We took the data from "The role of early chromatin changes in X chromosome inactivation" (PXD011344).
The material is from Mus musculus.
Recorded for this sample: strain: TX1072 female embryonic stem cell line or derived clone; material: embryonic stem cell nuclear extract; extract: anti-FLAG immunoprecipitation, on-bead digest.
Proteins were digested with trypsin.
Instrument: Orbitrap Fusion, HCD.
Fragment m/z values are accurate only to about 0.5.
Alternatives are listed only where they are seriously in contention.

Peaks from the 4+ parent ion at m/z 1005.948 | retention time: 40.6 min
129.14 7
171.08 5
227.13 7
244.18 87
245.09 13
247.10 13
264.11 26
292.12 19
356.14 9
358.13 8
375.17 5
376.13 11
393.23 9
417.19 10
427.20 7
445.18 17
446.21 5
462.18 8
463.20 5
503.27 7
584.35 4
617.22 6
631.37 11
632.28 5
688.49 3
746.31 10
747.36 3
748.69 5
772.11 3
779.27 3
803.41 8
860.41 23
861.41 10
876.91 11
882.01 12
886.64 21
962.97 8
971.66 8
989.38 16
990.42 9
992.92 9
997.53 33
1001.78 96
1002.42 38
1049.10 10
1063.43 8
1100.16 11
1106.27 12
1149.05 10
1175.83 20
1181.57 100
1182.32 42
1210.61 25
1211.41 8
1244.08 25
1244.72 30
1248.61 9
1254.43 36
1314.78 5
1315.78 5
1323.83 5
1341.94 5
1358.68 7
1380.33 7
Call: QYTSPEEIDAQLQAEKQKANEEDEQEEGGDGASGDPK
Confidence in the match: probable
Mods: none
Monoisotopic mass: 4019.7628 Da
Bond coverage: 13 of 36
Source protein: 28 kDa heat- and acid-stable phosphoprotein (Pdap1, Q3UHX2)
Position in protein: 16-52
Measured neutral mass: 4019.763 Da
Peak identities: 129.14 is y1-H2O+, 227.13 is y2-NH3+, 244.18 is y2+, 264.11 is a2+, 292.12 is b2+, 375.17 is b3-H2O+, 376.13 is b3-NH3+, 393.23 is b3+, 462.18 is b4-H2O+, 503.27 is y5+, 631.37 is y7+, 632.28 is y7+ isotope, 746.31 is y8+, 747.36 is y8+ isotope, 803.41 is y9+, 860.41 is y10+, 861.41 is y10+ isotope, 989.38 is y11+, 990.42 is y11+ isotope, 1001.78 is precursor-H2O++++, 1063.43 is b9+, 1149.05 is y32+++, 1181.57 is y33+++, 1210.61 is y34+++, 1244.08 is y35+++, 1380.33 is y26++